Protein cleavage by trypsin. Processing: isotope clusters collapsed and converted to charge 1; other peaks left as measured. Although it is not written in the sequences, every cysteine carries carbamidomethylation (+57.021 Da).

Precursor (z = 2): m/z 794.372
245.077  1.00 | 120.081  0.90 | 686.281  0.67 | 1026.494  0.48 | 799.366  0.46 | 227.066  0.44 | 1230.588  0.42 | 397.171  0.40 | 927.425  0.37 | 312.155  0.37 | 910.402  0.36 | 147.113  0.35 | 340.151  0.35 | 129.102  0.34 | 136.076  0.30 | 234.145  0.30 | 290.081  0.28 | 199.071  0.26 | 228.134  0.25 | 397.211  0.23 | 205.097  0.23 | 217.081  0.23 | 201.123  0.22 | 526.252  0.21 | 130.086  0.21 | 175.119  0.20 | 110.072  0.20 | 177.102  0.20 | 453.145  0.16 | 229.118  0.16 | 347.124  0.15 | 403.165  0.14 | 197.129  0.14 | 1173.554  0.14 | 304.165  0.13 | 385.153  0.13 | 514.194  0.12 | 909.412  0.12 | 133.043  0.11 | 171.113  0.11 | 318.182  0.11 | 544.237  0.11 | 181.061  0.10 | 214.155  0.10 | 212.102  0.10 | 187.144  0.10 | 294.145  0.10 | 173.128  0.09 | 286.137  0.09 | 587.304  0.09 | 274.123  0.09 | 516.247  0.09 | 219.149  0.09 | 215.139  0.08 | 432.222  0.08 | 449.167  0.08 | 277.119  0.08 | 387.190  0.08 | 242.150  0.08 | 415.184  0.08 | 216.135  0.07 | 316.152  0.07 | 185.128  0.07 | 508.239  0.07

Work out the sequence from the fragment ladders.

From precursor m/z 794.372 and charge 2+, the neutral mass comes to 1586.729 Da.

y series | from C-terminus | start H2O + H+ (19.018):
y1 147.113: +128.095 = K
y2 234.145: +87.032 = S
y3 397.211: +163.066 = Y
y4 526.252: +129.041 = E
y5 686.281: +160.029 = C(+57.02)
y6 799.366: +113.085 = L/I
y7 927.425: +128.059 = Q
y8 1026.494: +99.069 = V
y9 1173.554: +147.060 = F
y10 1230.588: +57.034 = G
Gap from the last y ion to MH+: 357.15 = a gap that this step does not resolve

b series, N-terminal residue first, counted from a proton (1.007):
b2 245.077: +244.070 = tentatively D + E, or M(+15.99) + P, order unknown
b4 415.184: +170.107 = tentatively A + V, or G + L/I, order unknown

From b 245.077, y 1230.588 and the neutral mass: 113.08 = L/I

From these steps alone: (244.070 Da)LGFVQLCEYSK. Any L could be I.

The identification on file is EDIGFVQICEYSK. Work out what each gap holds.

- ED: calculated 244.070, observed 244.070
Calculated mass 1586.729 Da; observed 1586.729 Da.

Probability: 99%
Peak identities:
ion	m/z
imm(F)	120.081
y1-H2O	129.102
y1-NH3	130.086
imm(C(cam))	133.043
imm(Y)	136.076
y1	147.113
IG internal	171.113
GF-CO internal	177.102
DI-CO internal	201.123
GF internal	205.097
QI-CO internal	214.155
y2-H2O	216.135
a2	217.081
b2-H2O	227.066
VQ internal	228.134
DI internal	229.118
y2	234.145
QI internal	242.150
b2	245.077
IC internal	274.123
CE internal	290.081
GFV internal	304.165
IGF internal	318.182
b3-H2O	340.151
ICE-H2O internal	385.153
a4	387.190
b4-H2O	397.171
y3	397.211
ICE internal	403.165
b4	415.184
GFVQ internal	432.222
CEY internal	453.145
y4-H2O	508.239
y4	526.252
b5-H2O	544.237
y5	686.281
y6	799.366
y7-H2O	909.412
y7-NH3	910.402
y7	927.425
y8	1026.494
y9	1173.554
y10	1230.588